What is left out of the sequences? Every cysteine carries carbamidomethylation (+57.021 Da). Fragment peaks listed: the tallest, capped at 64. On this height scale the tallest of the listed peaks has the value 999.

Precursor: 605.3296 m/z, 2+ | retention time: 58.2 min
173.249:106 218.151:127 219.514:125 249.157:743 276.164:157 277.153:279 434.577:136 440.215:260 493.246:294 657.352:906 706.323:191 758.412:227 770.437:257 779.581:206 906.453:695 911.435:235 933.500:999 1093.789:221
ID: LYYLPDNLAK
Confidence: very likely
Modified residues: none | Elemental formula: C58H88N12O16 | Matched intensity: 58% | From protein: Uncharacterized protein (GSPATT00021533001, A0DXZ2) | Position in protein: 42-51 | Measured neutral mass: 1208.645 Da | Residues whose order the peaks leave open: L1-Y2, P5-L8, A9-K10
Assigned peaks:
y2: 218.151
a2: 249.157
b2: 277.153
b3: 440.215
y6: 657.352
y7: 770.437
y8: 933.500

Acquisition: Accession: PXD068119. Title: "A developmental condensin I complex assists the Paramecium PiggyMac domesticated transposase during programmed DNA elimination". The material is from Paramecium tetraurelia. The digesting enzyme was trypsin. These spectra were measured on timsTOF Pro 2.